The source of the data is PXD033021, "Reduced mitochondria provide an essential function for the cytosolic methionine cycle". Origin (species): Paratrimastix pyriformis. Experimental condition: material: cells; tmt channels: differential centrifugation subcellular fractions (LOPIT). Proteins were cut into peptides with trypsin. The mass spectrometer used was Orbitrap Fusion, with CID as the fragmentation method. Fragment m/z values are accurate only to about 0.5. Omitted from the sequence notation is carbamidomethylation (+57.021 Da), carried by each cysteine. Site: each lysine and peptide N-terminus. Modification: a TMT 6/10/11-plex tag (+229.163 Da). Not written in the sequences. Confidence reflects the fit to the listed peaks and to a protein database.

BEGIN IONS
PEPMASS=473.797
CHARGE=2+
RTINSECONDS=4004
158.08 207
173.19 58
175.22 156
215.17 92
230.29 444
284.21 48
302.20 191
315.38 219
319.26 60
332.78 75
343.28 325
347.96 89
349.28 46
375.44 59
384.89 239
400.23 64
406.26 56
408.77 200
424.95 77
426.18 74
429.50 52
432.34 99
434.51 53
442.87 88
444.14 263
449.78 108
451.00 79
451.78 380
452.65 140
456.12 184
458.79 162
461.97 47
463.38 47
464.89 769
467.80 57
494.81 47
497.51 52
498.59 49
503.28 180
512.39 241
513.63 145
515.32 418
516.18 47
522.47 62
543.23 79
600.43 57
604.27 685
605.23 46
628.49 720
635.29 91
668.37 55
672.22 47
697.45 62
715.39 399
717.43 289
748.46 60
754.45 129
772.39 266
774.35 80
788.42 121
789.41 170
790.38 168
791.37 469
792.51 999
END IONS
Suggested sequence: LTALSGR, near certain
Modifications: only the fixed ones
Elemental formula: C38[13C]4H76N11[15N]O12
Bonds covered: 6 of 6
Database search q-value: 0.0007
Protein: Nucleolar GTP-binding protein 1 (PAPYR_7675, A0ABQ8UF03)
Neutral mass: 945.579 Da
Stretches of unproven order: none
Annotation: 175.22: y(1); 319.26: y(3); 432.34: y(4); 503.28: y(5); 604.27: y(6); 343.28: b(1); 444.14: b(2); 515.32: b(3); 628.49: b(4); 715.39: b(5); 772.39: b(6); 158.08: y(1)-NH3; 215.17: y(2)-NH3; 302.20: y(3)-NH3; 497.51: b(3)-H2O; 697.45: b(5)-H2O; 754.45: b(6)-H2O; 315.38: a(1); 600.43: a(4); 464.89: precursor-H2O++; 516.18: b(3) 13C; 605.23: y(6) 13C